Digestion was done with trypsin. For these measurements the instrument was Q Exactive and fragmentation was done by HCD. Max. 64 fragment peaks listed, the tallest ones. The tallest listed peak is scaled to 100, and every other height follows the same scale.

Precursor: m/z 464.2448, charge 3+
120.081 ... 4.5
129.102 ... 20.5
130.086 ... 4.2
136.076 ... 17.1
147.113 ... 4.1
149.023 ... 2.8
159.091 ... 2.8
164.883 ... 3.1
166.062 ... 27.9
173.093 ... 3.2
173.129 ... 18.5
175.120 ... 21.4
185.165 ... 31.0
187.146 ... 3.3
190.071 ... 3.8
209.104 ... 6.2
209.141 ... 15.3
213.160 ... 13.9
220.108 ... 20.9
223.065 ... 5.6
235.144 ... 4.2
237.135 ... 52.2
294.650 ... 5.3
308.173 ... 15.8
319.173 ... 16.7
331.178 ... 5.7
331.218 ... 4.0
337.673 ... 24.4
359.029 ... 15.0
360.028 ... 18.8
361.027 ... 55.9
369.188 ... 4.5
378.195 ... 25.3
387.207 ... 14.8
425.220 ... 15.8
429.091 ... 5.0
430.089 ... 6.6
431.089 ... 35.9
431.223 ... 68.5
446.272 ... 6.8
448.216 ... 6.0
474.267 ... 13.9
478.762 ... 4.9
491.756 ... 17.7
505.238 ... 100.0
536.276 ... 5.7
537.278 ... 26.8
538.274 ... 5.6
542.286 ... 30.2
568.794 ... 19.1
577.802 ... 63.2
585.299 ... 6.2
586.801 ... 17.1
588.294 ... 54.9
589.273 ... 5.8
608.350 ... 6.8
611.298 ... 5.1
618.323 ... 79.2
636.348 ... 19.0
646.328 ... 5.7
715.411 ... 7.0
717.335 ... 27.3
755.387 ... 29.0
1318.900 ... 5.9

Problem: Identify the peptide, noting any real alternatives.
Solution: VHATGGLHLGEGSR, secure, 99%

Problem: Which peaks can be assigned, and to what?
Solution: 505.238 = y5, 618.323 = y6, 431.223 = y13+++, 577.802 = y12++, 237.135 = b2, 542.286 = y11++, 755.387 = y7, 378.195 = y7++, 175.120 = y1, 568.794 = y12-H2O++, 636.348 = b7, 491.756 = y10++, 319.173 = y3, 308.173 = b3, 209.141 = a2, 387.207 = b8++, 608.350 = a7, 209.104 = int HA, 448.216 = y4, 646.328 = y13++, 369.188 = y7-H2O++, 173.093 = int AT